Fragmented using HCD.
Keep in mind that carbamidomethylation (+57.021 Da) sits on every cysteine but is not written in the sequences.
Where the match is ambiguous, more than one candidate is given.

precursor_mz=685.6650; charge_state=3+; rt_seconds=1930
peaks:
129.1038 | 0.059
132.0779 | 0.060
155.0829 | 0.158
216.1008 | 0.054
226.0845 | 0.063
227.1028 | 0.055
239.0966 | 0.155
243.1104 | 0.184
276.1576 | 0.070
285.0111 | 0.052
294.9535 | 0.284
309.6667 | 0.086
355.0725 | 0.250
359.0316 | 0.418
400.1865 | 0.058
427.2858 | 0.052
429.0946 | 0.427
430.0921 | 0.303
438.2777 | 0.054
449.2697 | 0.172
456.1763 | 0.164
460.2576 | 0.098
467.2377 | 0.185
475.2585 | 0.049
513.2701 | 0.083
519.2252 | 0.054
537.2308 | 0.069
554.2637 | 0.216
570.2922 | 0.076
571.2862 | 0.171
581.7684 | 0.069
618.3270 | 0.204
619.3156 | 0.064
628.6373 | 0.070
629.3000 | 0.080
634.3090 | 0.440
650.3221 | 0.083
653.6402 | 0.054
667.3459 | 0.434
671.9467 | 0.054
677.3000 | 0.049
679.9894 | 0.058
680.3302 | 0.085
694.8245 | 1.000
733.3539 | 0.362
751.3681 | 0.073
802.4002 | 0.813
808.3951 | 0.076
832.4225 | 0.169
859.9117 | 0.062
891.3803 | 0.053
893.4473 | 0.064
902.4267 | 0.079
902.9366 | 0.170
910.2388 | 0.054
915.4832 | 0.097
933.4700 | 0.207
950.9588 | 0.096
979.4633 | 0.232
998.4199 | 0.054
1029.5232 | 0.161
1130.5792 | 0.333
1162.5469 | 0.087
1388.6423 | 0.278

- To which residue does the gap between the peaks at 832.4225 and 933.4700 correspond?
  The gap equals 101.0475 and corresponds to threonine (T), which has a residue mass of 101.0477.

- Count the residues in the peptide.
  Number of residues: 19.

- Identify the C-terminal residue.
  That is lysine (K).

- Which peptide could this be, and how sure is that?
  PGPSTNIPENDTVDGREEK
Reliability: 99%

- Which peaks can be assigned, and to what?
  y12++ = 694.8245, y17+++ = 634.3090, b7+ = 667.3459, y6+ = 733.3539, y12+ = 1388.6423, y18++ = 979.4633, b6+ = 554.2637, y8+ = 933.4700, y5+ = 618.3270, y8++ = 467.2377, y7+ = 832.4225, internal PEND = 456.1763, b2+ = 155.0829, y17++ = 950.9588, y10+ = 1162.5469, y5++ = 309.6667, parent-NH3+++ isotope = 680.3302, b7-NH3+ = 650.3221, internal PSTNI = 513.2701, y16++ = 902.4267, y14++ = 808.3951, y13++ = 751.3681, y2+ = 276.1576, y10++ = 581.7684, b6-NH3+ = 537.2308, b9+ = 893.4473, y1-H2O+ = 129.1038, parent-NH3+++ = 679.9894, internal PSTN = 400.1865, internal PE = 227.1028, internal TN = 216.1008